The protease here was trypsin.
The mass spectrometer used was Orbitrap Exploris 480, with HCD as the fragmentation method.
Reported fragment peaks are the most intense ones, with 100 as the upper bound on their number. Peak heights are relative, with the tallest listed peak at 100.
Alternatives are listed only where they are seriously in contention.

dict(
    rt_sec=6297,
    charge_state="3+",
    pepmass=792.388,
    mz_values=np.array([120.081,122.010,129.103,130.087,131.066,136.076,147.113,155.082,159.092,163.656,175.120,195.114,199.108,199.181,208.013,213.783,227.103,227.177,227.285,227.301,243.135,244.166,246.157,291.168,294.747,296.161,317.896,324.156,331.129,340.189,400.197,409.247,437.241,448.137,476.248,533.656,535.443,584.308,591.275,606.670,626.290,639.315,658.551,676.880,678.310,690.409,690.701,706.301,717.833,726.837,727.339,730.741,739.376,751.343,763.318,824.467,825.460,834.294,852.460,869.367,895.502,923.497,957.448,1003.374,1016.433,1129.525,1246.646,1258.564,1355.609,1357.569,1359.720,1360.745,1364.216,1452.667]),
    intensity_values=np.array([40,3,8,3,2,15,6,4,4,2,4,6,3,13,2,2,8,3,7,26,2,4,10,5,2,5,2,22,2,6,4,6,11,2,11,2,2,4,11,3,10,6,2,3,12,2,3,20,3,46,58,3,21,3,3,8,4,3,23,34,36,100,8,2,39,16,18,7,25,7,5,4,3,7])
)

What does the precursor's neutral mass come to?
First m/z − 1.00728, then × 3: 2374.142 Da.

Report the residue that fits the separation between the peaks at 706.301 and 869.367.
The residue matching the gap of 163.066 is tyrosine (Y), residue mass 163.063.

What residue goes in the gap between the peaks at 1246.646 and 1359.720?
Spacing 113.074 -> leucine or isoleucine (L/I), residue mass 113.084.

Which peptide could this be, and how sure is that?
(ac)-SNRPELLAPPEIFYDDTEAR
Assignment confidence: 0.99

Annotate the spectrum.
y1: 175.120
y2: 246.157
y4: 476.248
y5: 591.275
y6: 706.301
y7: 869.367
y8: 1016.433
y9: 1129.525
y10: 1258.564
y11: 1355.609
y11++: 678.310
y12: 1452.667
y12++: 726.837
b3: 400.197
b5: 626.290
b6: 739.376
b7: 852.460
b8: 923.497
b11: 1246.646
b12: 1359.720
y12-H2O++: 717.833
a7: 824.467
a8: 895.502
int PP: 195.114
int PE-CO: 199.108
int LL-CO: 199.181
int PE: 227.103
int LL: 227.177
int EL: 243.135
int PPE: 324.156
int PEL: 340.189
int PPEI: 437.241
int PPEIF: 584.308
imm. F: 120.081
imm. Y: 136.076
y12++ isotope: 727.339

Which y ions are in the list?
y1, y2, y4, y5, y6, y7, y8, y9, y10, y11 and y12.

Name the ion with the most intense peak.
m/z 923.497 is labelled b8, which refers to the first 8 residues (SNRPELLA), charge 1+.

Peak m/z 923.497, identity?
The ion observed at m/z 923.497 is b8. It represents the first 8 residues (SNRPELLA), charge 1+.

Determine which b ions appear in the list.
b3, b5, b6, b7, b8, b11 and b12.